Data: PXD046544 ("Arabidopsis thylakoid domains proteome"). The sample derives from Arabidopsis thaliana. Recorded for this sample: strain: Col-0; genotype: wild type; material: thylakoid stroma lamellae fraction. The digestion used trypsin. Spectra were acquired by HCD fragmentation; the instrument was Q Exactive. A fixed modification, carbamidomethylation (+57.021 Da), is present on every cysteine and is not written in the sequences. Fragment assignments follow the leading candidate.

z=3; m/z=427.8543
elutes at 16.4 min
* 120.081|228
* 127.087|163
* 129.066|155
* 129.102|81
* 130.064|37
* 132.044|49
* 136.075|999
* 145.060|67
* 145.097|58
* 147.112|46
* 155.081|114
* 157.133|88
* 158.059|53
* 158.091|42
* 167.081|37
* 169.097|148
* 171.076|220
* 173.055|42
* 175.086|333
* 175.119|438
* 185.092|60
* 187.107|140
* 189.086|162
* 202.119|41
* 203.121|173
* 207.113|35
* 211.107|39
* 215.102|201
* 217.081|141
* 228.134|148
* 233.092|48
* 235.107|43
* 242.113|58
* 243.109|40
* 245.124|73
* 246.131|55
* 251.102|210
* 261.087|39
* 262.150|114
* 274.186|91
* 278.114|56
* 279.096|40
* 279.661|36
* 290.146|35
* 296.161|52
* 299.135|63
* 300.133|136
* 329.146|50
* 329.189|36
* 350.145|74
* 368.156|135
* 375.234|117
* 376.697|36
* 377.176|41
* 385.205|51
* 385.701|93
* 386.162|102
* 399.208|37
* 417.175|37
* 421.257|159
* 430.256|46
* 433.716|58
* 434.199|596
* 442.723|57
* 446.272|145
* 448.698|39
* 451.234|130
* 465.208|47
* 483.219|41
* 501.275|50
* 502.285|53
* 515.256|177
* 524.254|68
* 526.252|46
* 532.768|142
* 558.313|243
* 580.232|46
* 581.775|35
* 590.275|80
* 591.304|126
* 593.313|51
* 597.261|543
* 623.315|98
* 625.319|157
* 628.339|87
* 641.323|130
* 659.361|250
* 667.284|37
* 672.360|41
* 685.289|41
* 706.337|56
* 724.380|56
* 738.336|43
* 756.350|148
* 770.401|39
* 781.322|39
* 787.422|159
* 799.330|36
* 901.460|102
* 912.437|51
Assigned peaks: 127.087 a2, 136.075 Y immonium, 155.081 b2, 158.091 y1-NH3, 175.119 y1, 242.113 b3, 290.146 y2, 299.135 b4, 329.146 int(PSGS), 368.156 b5-H2O, 377.176 y3, 386.162 b5, 417.175 y4-NH3, 434.199 y4, 448.698 y7++, 465.208 b6-H2O, 483.219 b6, 580.232 y5-NH3, 597.261 y5, 667.284 b7-H2O, 685.289 b7, 781.322 y6-H2O, 799.330 y6
Potential peptides:
  GPSGSPW[Oxidation]YGSDR 0.90
Chemical formula: C55H76N16O20 | Neutral mass: 1280.541 Da | Residues the ladder does not order: G1-P2